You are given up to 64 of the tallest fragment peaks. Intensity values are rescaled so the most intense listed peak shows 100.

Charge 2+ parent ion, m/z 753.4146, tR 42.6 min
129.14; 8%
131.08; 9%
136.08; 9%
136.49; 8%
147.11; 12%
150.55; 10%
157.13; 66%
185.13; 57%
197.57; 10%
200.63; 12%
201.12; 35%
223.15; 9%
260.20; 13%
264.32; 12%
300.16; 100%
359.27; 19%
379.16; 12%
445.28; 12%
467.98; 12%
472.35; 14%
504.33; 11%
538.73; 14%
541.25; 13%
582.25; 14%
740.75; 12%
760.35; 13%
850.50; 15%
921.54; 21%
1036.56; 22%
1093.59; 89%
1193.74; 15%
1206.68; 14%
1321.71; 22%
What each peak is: 147.11 is y1, 260.20 is y2, 359.27 is y3, 472.35 is y4, 850.50 is y7, 921.54 is y8, 1036.56 is y9, 1093.59 is y10, 1206.68 is y11, 1321.71 is y12, 185.13 is b2, 300.16 is b3, 157.13 is a2, 379.16 is int TNY, 136.08 is immonium Y
Candidate sequences:
#1 ALDLGDATNYIVLK (confidence 0.99)
Mass error: +0.6 ppm; Source protein: Uncharacterized protein (Fjoh_2067, A5FI73); Residues: 733-746; Cleavage: one end was not made by the enzyme

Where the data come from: Origin (species): Flavobacterium johnsoniae UW101. The study characterises the O-glycoproteome of the gliding Bacteroidota bacterium Flavobacterium johnsoniae, identifying glycosylation sites and the major glycan structure. Cells were fractionated into membrane (cell envelope), soluble and culture fluid fractions. Each fraction was separated by SDS-PAGE into 12 bands and analysed. Sample details: strain: UW101; extract: SDS-PAGE gel bands, trypsin digest. Digestion of the proteins employed trypsin. Acquisition was done on Orbitrap Fusion Lumos.